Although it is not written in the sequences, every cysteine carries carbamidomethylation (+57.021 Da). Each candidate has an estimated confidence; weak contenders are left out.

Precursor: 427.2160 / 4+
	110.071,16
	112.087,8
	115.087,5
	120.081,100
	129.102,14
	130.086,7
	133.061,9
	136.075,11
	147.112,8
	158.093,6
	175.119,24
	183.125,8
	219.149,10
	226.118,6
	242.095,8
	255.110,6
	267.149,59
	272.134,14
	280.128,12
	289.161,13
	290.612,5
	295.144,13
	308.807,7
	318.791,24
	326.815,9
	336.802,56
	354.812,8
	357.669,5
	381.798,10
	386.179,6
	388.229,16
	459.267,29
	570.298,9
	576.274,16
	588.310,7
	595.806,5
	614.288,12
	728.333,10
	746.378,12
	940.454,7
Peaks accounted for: 175.119 y1, 576.274 y5, 746.378 y7, 940.454 y9, 595.806 y11^2+, 158.093 y1-17, 280.128 y5-17^2+, 219.149 a2, 110.071 imm H, 112.087 imm R-17, 120.081 imm F
Sequences that fit:
- VFGPDHLGHGLSQGER (0.90)
Intensity explained: 36% | Bond coverage: 5 of 15 | Observed mass: 1704.835 Da | Stretches of unproven order: V1-D5, H6-L7, G8-H9, G10-L11, S12-E15

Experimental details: The digestion used trypsin. Acquired on Q Exactive with HCD.